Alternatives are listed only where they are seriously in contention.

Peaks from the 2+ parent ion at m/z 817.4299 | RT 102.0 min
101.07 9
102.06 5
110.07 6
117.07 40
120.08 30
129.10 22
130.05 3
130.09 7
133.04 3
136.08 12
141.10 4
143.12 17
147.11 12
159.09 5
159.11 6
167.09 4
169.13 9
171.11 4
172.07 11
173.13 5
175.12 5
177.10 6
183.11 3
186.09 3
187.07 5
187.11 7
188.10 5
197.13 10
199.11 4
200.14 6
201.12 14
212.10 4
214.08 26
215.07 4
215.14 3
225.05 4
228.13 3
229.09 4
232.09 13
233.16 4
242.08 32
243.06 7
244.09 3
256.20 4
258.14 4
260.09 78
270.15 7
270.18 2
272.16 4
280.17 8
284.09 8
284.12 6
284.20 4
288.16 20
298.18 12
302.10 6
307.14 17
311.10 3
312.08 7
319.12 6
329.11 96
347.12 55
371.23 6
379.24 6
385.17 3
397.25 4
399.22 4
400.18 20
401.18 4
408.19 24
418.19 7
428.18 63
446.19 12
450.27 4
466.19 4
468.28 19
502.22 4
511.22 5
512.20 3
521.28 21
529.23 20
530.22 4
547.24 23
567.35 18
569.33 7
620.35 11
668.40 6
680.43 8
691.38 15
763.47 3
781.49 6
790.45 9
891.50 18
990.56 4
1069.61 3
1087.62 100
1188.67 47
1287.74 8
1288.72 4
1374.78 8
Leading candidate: [Carbamidomethyl]-SDSVTPVTVAVITC[Carbamidomethyl]K
Certainty: 75%
Fragment assignments: {"y1": 147.11, "y2": 307.14, "y3": 408.19, "y4": 521.28, "y5": 620.35, "y6": 691.38, "y7": 790.45, "y8": 891.50, "y9": 990.56, "y10": 1087.62, "y11": 1188.67, "y12": 1287.74, "y13": 1374.78, "b2": 260.09, "b3": 347.12, "b4": 446.19, "b5": 547.24, "y1-H2O": 129.10, "y1-NH3": 130.09, "y10-H2O": 1069.61, "b2-H2O": 242.08, "b3-H2O": 329.11, "b4-H2O": 428.18, "b5-H2O": 529.23, "a1": 117.07, "a2": 232.09, "a3": 319.12, "a4": 418.19, "int VA-CO": 143.12, "int SV-CO": 159.11, "int PV-CO": 169.13, "int VA": 171.11, "int VT-CO": 173.13, "int VT-H2O": 183.11, "int SV": 187.11, "int PV": 197.13, "int TP": 199.11, "int VT": 201.12, "int IT": 215.14, "int SVT-H2O": 270.15, "int TVA": 272.16, "int VTP-H2O": 280.17, "int AVI": 284.20, "int SVT": 288.16, "int VTP": 298.18, "int VTVA": 371.23, "int VTPV": 397.25, "int PVTVA": 468.28, "int PVTVAV": 567.35, "C(cam) immonium": 133.04}

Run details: Derived from Homo sapiens. Cleaved with trypsin. Fragmentation by HCD; spectra measured on Q Exactive.